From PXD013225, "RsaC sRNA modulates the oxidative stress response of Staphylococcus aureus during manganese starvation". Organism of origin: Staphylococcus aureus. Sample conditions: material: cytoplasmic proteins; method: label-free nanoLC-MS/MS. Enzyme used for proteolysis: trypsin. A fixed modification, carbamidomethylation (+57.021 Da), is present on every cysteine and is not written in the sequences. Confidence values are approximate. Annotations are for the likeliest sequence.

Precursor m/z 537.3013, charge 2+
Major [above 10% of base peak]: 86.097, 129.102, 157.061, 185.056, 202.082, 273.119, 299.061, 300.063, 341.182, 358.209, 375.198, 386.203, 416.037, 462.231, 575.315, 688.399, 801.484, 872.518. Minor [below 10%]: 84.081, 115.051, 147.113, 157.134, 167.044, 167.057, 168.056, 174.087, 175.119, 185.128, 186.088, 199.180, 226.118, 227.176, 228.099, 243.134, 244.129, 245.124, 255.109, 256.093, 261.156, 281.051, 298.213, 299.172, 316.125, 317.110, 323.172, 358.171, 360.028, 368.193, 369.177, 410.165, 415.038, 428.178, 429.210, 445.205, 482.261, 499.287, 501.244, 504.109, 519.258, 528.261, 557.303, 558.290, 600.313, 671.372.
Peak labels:
y1+	147.11
y2+	261.16
y3+	375.20
y4+	462.23
y5+	575.32
y6+	688.40
y7+	801.48
y8+	872.52
b2+	202.08
b3+	273.12
b4+	386.20
b5+	499.29
y1-H2O+	129.10
y2-NH3+	244.13
y3-NH3+	358.17
y4-NH3+	445.21
y5-H2O+	557.30
y5-NH3+	558.29
y6-NH3+	671.37
b2-NH3+	185.06
b3-H2O+	255.11
b3-NH3+	256.09
b4-H2O+	368.19
b4-NH3+	369.18
b5-NH3+	482.26
a2+	174.09
a3+	245.12
a4+	358.21
int AI-CO	157.13
int AI	185.13
int NA	186.09
int II-CO	199.18
int II	227.18
int AII	298.21
int NAI	299.17
int SNN	316.13
int LSNN	429.21
immonium K-NH3	84.08
immonium L/I	86.10
Peptide: SNAIILSNNK
Estimated probability: 99%
Also possible: nothing close
Theoretical neutral mass: 1072.5877 Da
Explained intensity: 78%
Bonds covered: 8 of 9
From protein: Bifunctional purine biosynthesis protein PurH (purH, P67543)
Residues: 395-404
Protein's organism: Staphylococcus aureus
Precursor neutral mass: 1072.588 Da